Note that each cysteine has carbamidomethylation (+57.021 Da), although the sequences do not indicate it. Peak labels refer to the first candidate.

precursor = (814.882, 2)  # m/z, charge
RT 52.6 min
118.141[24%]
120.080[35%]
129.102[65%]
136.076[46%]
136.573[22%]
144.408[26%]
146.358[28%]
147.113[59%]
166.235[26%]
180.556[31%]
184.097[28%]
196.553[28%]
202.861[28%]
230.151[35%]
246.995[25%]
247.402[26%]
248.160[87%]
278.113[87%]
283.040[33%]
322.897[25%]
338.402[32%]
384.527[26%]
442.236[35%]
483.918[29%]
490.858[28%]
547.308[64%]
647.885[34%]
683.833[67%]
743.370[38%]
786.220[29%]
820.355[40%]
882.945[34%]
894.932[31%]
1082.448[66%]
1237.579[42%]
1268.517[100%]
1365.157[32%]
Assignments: 147.113 is y1; 248.160 is y2; 547.308 is y5; 683.833 is y12++; 820.355 is b7; 1082.448 is b9; 1268.517 is b11; 129.102 is y1-H2O; 230.151 is y2-H2O; 120.080 is imm F
Top hit: FDEGRNTFDGELTK
Reliability: 90%
Modifications: none
Molecular formula: C70H105N19O26
Calculated mass: 1627.7478 Da
Intensity explained: 41%
Backbone bonds with an ion: 6 of 13
Organism: Sparus aurata
Precursor neutral mass: 1627.749 Da
Stretches of unproven order: F1-D2, E3-T7, F8-D9, G10-E11

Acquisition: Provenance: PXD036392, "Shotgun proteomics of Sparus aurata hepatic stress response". The sample is from Sparus aurata. Label-free shotgun proteomics of gilthead seabream liver to characterise the hepatic stress response. Three separate trials (overcrowding, repeated net handling with air exposure, and hypoxia) each compared a control group with a challenged group in triplicate tanks, with two fish sampled per tank. The sample: material: liver; trial: overcrowding; time: 54 days. Digestion was done with trypsin. Acquired on Q Exactive.